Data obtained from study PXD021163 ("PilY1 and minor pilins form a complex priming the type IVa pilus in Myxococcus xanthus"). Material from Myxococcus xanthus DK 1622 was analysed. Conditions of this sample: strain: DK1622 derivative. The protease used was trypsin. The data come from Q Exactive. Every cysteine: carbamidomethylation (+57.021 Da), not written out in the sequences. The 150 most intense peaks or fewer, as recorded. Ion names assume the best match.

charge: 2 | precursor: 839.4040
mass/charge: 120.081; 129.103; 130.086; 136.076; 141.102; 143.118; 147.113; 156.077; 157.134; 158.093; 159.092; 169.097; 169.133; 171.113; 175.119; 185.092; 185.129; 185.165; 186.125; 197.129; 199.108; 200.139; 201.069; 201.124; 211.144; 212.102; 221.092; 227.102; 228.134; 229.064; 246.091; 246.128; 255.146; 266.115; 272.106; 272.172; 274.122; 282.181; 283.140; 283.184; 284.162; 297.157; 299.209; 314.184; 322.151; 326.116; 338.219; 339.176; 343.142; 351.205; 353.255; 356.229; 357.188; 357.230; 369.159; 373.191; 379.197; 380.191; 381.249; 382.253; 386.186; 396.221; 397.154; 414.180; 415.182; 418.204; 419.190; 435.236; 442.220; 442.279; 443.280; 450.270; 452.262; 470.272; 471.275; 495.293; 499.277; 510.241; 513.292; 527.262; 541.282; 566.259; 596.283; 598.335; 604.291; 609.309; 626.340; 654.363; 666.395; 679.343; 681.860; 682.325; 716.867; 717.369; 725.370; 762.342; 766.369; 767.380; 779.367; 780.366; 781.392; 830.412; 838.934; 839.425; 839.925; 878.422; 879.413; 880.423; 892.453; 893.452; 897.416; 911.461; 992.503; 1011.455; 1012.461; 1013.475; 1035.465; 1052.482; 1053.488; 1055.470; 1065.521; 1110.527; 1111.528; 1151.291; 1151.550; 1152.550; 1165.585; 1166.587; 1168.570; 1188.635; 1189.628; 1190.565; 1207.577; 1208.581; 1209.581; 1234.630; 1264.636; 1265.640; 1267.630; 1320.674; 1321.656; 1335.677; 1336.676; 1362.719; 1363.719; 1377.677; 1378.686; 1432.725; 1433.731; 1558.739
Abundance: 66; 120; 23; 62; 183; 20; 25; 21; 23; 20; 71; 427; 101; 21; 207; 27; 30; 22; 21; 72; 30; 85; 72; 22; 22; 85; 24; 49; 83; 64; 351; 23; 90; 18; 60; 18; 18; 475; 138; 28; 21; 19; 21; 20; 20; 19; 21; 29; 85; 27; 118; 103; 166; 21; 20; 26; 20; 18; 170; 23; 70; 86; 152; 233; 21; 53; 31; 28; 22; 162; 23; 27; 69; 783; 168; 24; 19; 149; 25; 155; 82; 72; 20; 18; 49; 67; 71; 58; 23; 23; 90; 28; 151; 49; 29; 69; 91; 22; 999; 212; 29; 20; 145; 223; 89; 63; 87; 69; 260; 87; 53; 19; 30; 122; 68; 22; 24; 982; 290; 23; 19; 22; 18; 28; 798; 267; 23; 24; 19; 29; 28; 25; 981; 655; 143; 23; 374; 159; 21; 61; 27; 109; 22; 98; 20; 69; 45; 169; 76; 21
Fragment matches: 175.119 y1 +R, 418.204 y3 +NE, 779.367 y6 +PTY, 892.453 y7 +I, 1052.482 y8 +C, 1151.550 y9 +V, 1264.636 y10 +L, 1335.677 y11 +A, 1432.725 y12 +P, 716.867 y12++, 246.091 b2 +MN, 343.142 b3 +P, 414.180 b4 +A, 527.262 b5 +L, 158.093 y1-NH3, 762.342 y6-NH3, 1035.465 y8-NH3, 229.064 b2-NH3, 326.116 b3-NH3, 397.154 b4-NH3, 510.241 b5-NH3, 609.309 b6-NH3, 386.186 a4, 141.102 internal PA-CO, 157.134 internal AL-CO, 169.097 internal PA, 171.113 internal PT-CO, 185.129 internal AL, 199.108 internal PT, 211.144 internal IP, 212.102 internal NP, 246.128 internal CI-CO, 274.122 internal CI, 282.181 internal PAL, 283.140 internal NPA, 373.191 internal LVC, 381.249 internal PALV, 396.221 internal NPAL, 541.282 internal PALVC, 654.363 internal PALVCI, 136.076 Imm-Y, 283.184 internal PAL isotope, 382.253 internal PALV isotope, 415.182 b4 isotope, 717.369 y12++ isotope, 780.366 y6 isotope, 893.452 y7 isotope, 1053.488 y8 isotope, 1152.550 y9 isotope, 1265.640 y10 isotope, 1336.676 y11 isotope, 1433.731 y12 isotope
Candidate: MNPALVCIPTYNER
Estimated probability: 0.90
Next best: nothing close
PTMs: only the fixed ones; Calculated mass: 1676.8014 Da; Bond coverage: 9 of 13; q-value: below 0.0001; Precursor neutral mass: 1676.793 Da